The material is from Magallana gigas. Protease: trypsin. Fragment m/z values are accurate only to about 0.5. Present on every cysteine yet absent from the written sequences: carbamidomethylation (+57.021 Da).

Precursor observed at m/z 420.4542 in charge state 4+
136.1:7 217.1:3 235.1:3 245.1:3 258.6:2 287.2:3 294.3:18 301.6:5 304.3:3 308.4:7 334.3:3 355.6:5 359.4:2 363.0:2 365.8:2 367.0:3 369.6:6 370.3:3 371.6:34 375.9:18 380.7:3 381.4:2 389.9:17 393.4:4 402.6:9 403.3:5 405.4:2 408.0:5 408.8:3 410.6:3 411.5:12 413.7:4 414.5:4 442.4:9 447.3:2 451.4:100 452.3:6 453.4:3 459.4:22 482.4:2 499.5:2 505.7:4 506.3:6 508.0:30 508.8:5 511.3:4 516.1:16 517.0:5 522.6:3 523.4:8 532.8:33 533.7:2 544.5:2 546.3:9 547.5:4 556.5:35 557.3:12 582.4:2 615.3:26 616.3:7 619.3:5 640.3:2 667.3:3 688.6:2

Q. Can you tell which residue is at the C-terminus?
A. It is arginine (R).

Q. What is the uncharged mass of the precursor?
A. By the relation M = (m/z − 1.00728) × 4, M is 1677.788 Da.

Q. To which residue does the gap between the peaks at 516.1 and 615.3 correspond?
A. A difference of 99.2 is observed; it matches valine (V), residue mass 99.1.

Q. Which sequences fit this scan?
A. FRPDVYPHSEFER - 99%

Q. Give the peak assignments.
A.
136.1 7 imm. Y
217.1 3 unknown
235.1 3 unknown
245.1 3 unknown
258.6 2 unknown
287.2 3 unknown
294.3 18 unknown
301.6 5 unknown
304.3 3 unknown
308.4 7 unknown
334.3 3 unknown
355.6 5 unknown
359.4 2 unknown
363.0 2 unknown
365.8 2 unknown
367.0 3 unknown
369.6 6 unknown
370.3 3 unknown
371.6 34 unknown
375.9 18 unknown
380.7 3 unknown
381.4 2 unknown
389.9 17 b6 2+
393.4 4 unknown
402.6 9 y6 2+
403.3 5 unknown
405.4 2 unknown
408.0 5 unknown
408.8 3 unknown
410.6 3 unknown
411.5 12 unknown
413.7 4 unknown
414.5 4 unknown
442.4 9 y7-H2O 2+
447.3 2 unknown
451.4 100 y7 2+ or y3
452.3 6 unknown
453.4 3 unknown
459.4 22 y11 3+ or b11 3+
482.4 2 unknown
499.5 2 unknown
505.7 4 unknown
506.3 6 unknown
508.0 30 unknown
508.8 5 unknown
511.3 4 unknown
516.1 16 b4
517.0 5 b4 13C
522.6 3 unknown
523.4 8 unknown
532.8 33 y8 2+
533.7 2 unknown
544.5 2 unknown
546.3 9 unknown
547.5 4 unknown
556.5 35 unknown
557.3 12 unknown
582.4 2 unknown
615.3 26 b5
616.3 7 b5 13C
619.3 5 unknown
640.3 2 unknown
667.3 3 y5
688.6 2 unknown

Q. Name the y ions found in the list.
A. y5, y6 and y8.